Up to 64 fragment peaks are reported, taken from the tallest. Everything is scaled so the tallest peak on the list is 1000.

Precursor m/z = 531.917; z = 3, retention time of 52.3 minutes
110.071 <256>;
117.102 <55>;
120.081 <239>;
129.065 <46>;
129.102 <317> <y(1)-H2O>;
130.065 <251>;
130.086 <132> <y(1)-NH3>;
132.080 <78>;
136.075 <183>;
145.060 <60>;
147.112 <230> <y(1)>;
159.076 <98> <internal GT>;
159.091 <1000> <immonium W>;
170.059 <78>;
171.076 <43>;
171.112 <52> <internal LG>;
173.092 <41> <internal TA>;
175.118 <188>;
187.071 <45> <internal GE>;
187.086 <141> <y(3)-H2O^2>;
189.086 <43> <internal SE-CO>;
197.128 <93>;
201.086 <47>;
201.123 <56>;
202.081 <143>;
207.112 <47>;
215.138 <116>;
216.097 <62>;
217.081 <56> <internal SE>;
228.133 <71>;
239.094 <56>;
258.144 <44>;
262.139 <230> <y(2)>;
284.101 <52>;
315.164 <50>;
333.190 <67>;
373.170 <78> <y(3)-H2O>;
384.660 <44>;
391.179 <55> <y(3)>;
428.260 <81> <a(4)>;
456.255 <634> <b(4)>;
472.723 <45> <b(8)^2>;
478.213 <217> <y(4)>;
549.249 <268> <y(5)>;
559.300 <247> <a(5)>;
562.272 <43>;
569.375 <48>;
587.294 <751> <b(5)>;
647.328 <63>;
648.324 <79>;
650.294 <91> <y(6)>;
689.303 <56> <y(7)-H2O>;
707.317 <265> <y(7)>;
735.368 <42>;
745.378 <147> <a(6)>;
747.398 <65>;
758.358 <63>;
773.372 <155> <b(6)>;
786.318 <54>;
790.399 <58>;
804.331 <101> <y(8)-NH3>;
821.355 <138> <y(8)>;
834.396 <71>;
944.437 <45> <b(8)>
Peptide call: RLGEMWNGTASEDK
Reliability: 99%
PTMs: none | Theoretical neutral mass: 1592.7253 Da | Intensity explained: 66% | Bond coverage: 10 of 13 | Neutral mass: 1592.729 Da

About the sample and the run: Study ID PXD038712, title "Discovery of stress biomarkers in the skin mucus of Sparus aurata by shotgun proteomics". Organism(s): Sparus aurata. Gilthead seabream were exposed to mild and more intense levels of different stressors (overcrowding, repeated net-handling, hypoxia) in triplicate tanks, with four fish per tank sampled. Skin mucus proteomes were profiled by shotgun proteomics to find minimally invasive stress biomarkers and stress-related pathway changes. Recorded for this sample: material: skin mucus; treatment: hypoxia. Digested with trypsin. The instrument was Q Exactive.